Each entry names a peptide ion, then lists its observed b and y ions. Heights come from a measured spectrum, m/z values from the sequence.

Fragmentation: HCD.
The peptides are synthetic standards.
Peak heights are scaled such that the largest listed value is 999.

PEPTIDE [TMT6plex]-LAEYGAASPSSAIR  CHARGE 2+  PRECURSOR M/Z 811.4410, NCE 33
[175.119,709] (y(1))
[288.203,60] (y(2))
[343.254,999] (b(1))
[359.240,60] (y(3))
[414.291,579] (b(2))
[446.272,50] (y(4))
[533.304,20] (y(5))
[543.334,779] (b(3))
[630.357,210] (y(6))
[706.397,260] (b(4))
[717.389,170] (y(7))
[763.419,210] (b(5))
[788.426,180] (y(8))
[834.456,260] (b(6))
[859.463,100] (y(9))
[905.493,270] (b(7))
[916.485,370] (y(10))
[992.525,370] (b(8))
[1079.548,370] (y(11))
[1176.610,20] (b(10))
[1208.591,190] (y(12))
[1263.642,30] (b(11))
[1279.628,400] (y(13))
[1334.679,60] (b(12))
[1447.763,70] (b(13))

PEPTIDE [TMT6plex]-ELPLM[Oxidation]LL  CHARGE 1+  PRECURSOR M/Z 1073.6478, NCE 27
[359.213,210] (b(1))
[392.221,30] (y(3))
[472.297,999] (b(2))
[569.350,70] (b(3))
[602.358,260] (y(5))
[682.434,230] (b(4))
[715.442,140] (y(6))
[829.469,270] (b(5))
[942.553,320] (b(6))

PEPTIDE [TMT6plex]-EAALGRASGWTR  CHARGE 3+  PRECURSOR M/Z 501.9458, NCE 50
[175.119,749] (y(1))
[276.167,110] (y(2))
[359.213,699] (b(1))
[414.250,60] (b(6)^2)
[417.222,10] (y(7)^2)
[430.250,999] (b(2))
[462.246,50] (y(3))
[493.285,30] (b(8)^2)
[501.287,849] (b(3))
[519.267,120] (y(4))
[521.796,40] (b(9)^2)
[573.312,10] (y(11)^2)
[606.299,170] (y(5))
[614.371,170] (b(4))
[671.393,100] (b(5))
[677.337,170] (y(6))

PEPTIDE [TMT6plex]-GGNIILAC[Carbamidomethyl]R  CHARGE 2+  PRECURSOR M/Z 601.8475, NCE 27
[175.119,889] (y(1))
[287.192,130] (b(1))
[335.150,100] (y(2))
[344.213,70] (b(2))
[406.187,130] (y(3))
[458.256,300] (b(3))
[519.271,140] (y(4))
[571.340,749] (b(4))
[632.355,180] (y(5))
[684.424,999] (b(5))
[797.508,679] (b(6))
[868.545,529] (b(7))
[1028.576,270] (b(8))

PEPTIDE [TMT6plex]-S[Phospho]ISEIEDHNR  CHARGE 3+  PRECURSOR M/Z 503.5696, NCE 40
[175.119,809] (y(1))
[213.614,210] (y(3)^2)
[271.128,110] (y(4)^2)
[289.162,280] (y(2))
[335.649,50] (y(5)^2)
[392.191,60] (y(6)^2)
[397.169,200] (b(1))
[426.221,999] (y(3))
[541.248,470] (y(4))
[597.285,50] (b(3))
[670.290,619] (y(5))
[726.327,220] (b(4))
[783.374,140] (y(6))

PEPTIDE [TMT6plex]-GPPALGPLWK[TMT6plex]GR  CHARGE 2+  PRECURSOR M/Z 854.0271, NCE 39
[175.119,263] (y(1))
[232.140,88] (y(2))
[287.192,999] (b(1))
[384.244,274] (b(2))
[481.297,44] (b(3))
[552.334,406] (b(4))
[578.364,55] (y(8)^2)
[589.398,77] (y(3))
[662.409,252] (y(10)^2)
[665.418,209] (b(5))
[710.935,406] (y(11)^2)
[722.440,209] (b(6))
[775.478,198] (y(4))
[932.577,77] (b(8))
[985.614,143] (y(6))
[1042.636,318] (y(7))
[1155.720,121] (y(8))
[1226.757,77] (y(9))
[1323.810,285] (y(10))
[1420.863,143] (y(11))

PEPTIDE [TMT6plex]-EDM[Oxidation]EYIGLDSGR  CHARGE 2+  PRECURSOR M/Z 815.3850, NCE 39
[175.119,210] (y(1))
[232.140,60] (y(2))
[319.172,999] (y(3))
[359.213,180] (b(1))
[434.199,70] (y(4))
[474.240,400] (b(2))
[547.283,20] (y(5))
[604.305,100] (y(6))
[621.275,20] (b(3))
[717.389,60] (y(7))
[750.318,60] (b(4))
[880.452,110] (y(8))
[913.381,40] (b(5))
[1009.495,40] (y(9))
[1083.487,20] (b(7))

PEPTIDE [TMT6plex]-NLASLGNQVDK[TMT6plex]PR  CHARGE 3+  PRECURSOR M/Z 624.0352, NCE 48
[175.119,859] (y(1))
[272.172,549] (y(2))
[315.218,280] (y(3)^2)
[344.213,999] (b(1))
[457.297,799] (b(2))
[528.334,739] (b(3))
[615.366,859] (b(4))
[629.430,370] (y(3))
[707.404,70] (y(11)^2)
[728.450,170] (b(5))
[744.457,100] (y(4))
[785.472,170] (b(6))
[899.515,110] (b(7))
[1027.573,60] (b(8))
[1142.648,130] (y(8))
[1255.732,70] (y(9))

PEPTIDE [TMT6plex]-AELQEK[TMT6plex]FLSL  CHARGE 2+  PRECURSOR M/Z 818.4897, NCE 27
[219.134,10] (y(2))
[301.207,130] (b(1))
[430.250,200] (b(2))
[543.334,90] (b(3))
[579.350,170] (b(6)^2)
[652.884,390] (b(7)^2)
[671.393,70] (b(4))
[709.426,999] (b(8)^2)
[752.942,500] (b(9)^2)
[800.435,100] (b(5))
[836.544,90] (y(5))
[1093.646,30] (y(7))
[1206.729,40] (y(8))
[1335.772,30] (y(9))

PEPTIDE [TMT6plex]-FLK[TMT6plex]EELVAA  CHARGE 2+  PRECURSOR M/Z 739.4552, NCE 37
[161.092,40] (y(2))
[377.239,110] (b(1))
[488.815,150] (b(4)^2)
[490.323,50] (b(2))
[553.337,999] (b(5)^2)
[609.879,829] (b(6)^2)
[659.413,480] (b(7)^2)
[694.931,180] (b(8)^2)
[988.588,10] (y(7))
[1101.672,20] (y(8))
[1105.666,20] (b(5))
[1218.750,10] (b(6))

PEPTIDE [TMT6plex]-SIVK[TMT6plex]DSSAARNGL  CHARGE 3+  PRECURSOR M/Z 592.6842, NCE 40
[132.102,64] (y(1))
[189.123,97] (y(2))
[317.202,451] (b(1))
[430.286,354] (b(2))
[443.810,193] (b(4)^2)
[459.267,64] (y(4))
[501.323,870] (b(5)^2)
[529.355,193] (b(3))
[530.305,129] (y(5))
[544.839,226] (b(6)^2)
[588.355,451] (b(7)^2)
[601.342,129] (y(6))
[623.874,709] (b(8)^2)
[659.393,451] (b(9)^2)
[673.883,290] (y(11)^2)
[688.374,129] (y(7))
[730.425,193] (y(12)^2)
[737.443,64] (b(10)^2)
[775.406,999] (y(8))
[890.433,193] (y(9))

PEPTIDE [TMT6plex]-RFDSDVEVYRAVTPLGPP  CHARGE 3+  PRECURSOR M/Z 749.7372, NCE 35
[116.071,120] (y(1))
[213.123,999] (y(2))
[270.145,230] (y(3))
[324.687,130] (b(3)^2)
[386.271,60] (b(1))
[425.716,220] (b(5)^2)
[480.282,40] (y(5))
[539.772,60] (b(7)^2)
[589.306,30] (b(8)^2)
[648.367,160] (b(3))
[748.888,60] (b(10)^2)
[784.407,50] (b(11)^2)
[833.941,80] (b(12)^2)
[850.426,150] (b(5))
[884.465,200] (b(13)^2)
[932.991,80] (b(14)^2)
[989.533,300] (b(15)^2)
[1018.044,889] (b(16)^2)

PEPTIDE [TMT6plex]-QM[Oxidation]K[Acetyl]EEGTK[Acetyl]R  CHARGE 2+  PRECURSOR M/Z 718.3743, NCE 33
[175.119,999] (y(1))
[345.224,140] (y(2))
[358.229,799] (b(1))
[503.294,949] (y(4))
[505.264,180] (b(2))
[632.336,490] (y(5))
[675.370,160] (b(3))
[761.379,180] (y(6))
[804.412,270] (b(4))
[931.484,230] (y(7))
[933.455,300] (b(5))
[1078.520,110] (y(8))
[1091.524,170] (b(7))
[1261.630,140] (b(8))